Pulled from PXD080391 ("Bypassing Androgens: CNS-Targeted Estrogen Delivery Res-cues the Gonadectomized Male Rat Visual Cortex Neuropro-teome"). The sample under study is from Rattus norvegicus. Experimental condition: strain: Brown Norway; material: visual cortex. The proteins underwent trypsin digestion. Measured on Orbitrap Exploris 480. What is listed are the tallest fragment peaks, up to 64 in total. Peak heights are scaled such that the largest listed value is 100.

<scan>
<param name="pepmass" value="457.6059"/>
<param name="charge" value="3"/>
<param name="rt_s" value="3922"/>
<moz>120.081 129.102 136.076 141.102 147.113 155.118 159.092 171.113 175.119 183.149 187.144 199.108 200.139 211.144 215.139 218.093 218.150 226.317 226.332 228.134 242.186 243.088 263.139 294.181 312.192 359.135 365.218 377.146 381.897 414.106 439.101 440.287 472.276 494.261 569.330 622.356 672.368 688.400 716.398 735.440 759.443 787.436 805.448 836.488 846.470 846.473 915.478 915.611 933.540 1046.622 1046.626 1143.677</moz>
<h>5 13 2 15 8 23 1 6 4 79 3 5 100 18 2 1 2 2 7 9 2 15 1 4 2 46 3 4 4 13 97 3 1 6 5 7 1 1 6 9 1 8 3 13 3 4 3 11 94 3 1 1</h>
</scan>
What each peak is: 120.081 F immonium, 129.102 y1-18, 147.113 y1, 200.139 a2, 218.150 y2, 228.134 b2, 294.181 internal IPT-18, 312.192 internal IPT, 365.218 y3, 381.897 y10^3, 440.287 internal PTLK, 472.276 internal TLKE, 494.261 y4, 569.330 internal PTLKE, 622.356 y5, 716.398 internal PTLKEF, 735.440 y6, 836.488 y7, 933.540 y8, 1046.626 y9, 1143.677 y10
ID: NIPIPTLKEFAK (confidence 99%)
PTMs: none
Formula: C65H107N15O17
Matched intensity: 43%
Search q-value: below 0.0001
Precursor neutral mass: 1369.796 Da
Residues whose order the peaks leave open: N1-I2